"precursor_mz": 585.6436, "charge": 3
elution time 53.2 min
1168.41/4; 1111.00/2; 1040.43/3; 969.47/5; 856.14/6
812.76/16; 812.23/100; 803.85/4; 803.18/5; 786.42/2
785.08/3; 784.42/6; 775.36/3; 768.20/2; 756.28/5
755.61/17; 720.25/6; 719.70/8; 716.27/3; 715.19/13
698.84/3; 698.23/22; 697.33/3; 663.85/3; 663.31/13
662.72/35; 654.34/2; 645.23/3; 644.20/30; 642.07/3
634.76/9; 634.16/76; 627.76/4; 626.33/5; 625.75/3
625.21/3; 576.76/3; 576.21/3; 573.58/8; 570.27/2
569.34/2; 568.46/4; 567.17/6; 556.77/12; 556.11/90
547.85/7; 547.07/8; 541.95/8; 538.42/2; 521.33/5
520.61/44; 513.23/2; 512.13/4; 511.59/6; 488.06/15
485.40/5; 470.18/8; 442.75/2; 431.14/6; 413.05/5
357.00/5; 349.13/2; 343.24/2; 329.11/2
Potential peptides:
1. QLVEEAGELAAGVGADLL: 0.90
Mods: none
Elemental formula: C76H127N19O28
Precursor mass error: -0.5 ppm
Matched intensity: 71%
Bond coverage: 11 of 17
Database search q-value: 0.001
Source protein: UspA domain-containing protein (VNG_0743H, Q9HRD8)
Identified fragments: 413.05 y4-H2O, 431.14 y4, 470.18 b4, 488.06 y5, 520.61 b10(2+), 547.07 b11-H2O(2+), 556.11 b11(2+), 634.16 b13(2+), 644.20 y7, 645.23 y7 isotope, 662.72 b14(2+), 698.23 b15(2+), 715.19 y8, 716.27 y8 isotope, 755.61 b16(2+), 786.42 y9, 812.23 b17(2+), 856.14 b8, 969.47 b9, 1040.43 b10, 1168.41 b12

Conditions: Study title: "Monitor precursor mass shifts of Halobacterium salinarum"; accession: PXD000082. The study covers Halobacterium salinarum and Homo sapiens. Conditions of this sample: strain: NRC-1; material: gas vesicle-depleted cell lysate; medium: complex Halobacterium medium with trace metals (CM+). Protein cleavage by trypsin. How were the spectra acquired? On LTQ Orbitrap, using CID. Fragment tolerance: 0.5 m/z.